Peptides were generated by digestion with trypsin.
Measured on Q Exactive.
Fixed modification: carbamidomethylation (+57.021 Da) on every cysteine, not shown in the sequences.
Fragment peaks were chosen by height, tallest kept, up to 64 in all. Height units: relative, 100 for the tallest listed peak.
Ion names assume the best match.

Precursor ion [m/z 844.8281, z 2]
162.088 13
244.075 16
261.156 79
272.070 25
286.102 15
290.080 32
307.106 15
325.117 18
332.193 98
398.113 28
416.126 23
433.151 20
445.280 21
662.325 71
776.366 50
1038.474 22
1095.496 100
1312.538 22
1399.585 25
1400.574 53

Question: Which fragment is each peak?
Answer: 261.156 = y(2) +NK, 332.193 = y(3) +A, 445.280 = y(4) +I, 662.325 = y(6) +GC, 776.366 = y(7) +N, 1038.474 = y(9) +DF, 1095.496 = y(10) +G, 1312.538 = y(12) +GC, 1399.585 = y(13) +S, 290.080 = b(2) +EC, 272.070 = b(2)-H2O, 416.126 = b(4)-H2O

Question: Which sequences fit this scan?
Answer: ECSGCGDFNGCIANK (0.99)